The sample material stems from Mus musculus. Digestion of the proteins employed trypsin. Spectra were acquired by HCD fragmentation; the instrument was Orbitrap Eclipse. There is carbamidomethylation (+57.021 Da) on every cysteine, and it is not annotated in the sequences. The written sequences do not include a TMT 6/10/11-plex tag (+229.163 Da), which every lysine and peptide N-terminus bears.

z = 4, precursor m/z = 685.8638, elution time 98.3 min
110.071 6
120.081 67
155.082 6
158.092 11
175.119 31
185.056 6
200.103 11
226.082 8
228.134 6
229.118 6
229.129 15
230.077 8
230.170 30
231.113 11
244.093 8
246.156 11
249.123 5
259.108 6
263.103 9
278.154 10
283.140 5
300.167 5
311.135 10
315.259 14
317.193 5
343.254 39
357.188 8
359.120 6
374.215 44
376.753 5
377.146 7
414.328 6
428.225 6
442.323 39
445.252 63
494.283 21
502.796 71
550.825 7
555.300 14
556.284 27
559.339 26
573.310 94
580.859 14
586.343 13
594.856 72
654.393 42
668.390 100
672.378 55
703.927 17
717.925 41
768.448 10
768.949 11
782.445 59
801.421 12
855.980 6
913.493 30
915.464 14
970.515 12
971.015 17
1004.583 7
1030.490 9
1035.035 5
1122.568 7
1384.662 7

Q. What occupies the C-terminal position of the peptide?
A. That is arginine (R).

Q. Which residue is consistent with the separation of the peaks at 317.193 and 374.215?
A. The separation is 57.022, consistent with glycine (G) at residue mass 57.021.

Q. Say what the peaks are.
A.
mz,ion
175.119,y1
246.156,y2
317.193,y3
374.215,y4
445.252,y5
573.310,y6
672.378,y7
801.421,y8
915.464,y9
1030.490,y10
343.254,b1
442.323,b2
376.753,b5 2+
1004.583,b7
502.796,b7 2+
559.339,b8 2+
594.856,b9 2+
668.390,b10 2+
717.925,b11 2+
782.445,b12 2+
855.980,b13 2+
913.493,b14 2+
970.515,b15 2+
1035.035,b16 2+
158.092,y1-NH3
229.129,y2-NH3
300.167,y3-NH3
357.188,y4-NH3
428.225,y5-NH3
556.284,y6-NH3
494.283,b7-NH3 2+
550.825,b8-NH3 2+
586.343,b9-NH3 2+
315.259,a1
414.328,a2
155.082,PG internal
200.103,QA internal
226.082,NE-H2O internal
228.134,VQ internal
229.118,DI internal
230.077,DN internal
244.093,NE internal
263.103,FD internal
359.120,DNE internal
377.146,FDN internal
110.071,Imm-H
120.081,Imm-F
230.170,cleaved tag
971.015,b15 2+ iso1

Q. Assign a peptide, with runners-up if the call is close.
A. LVPGRHDIAFVEFDNEVQAGAAR (high, 99%)

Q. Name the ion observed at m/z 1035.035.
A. At m/z 1035.035 the ion is b16 2+, which denotes the first 16 residues (LVPGRHDIAFVEFDNE), charge 2+.

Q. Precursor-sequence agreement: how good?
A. Error -1.3 ppm vs. calculated m/z 685.8647.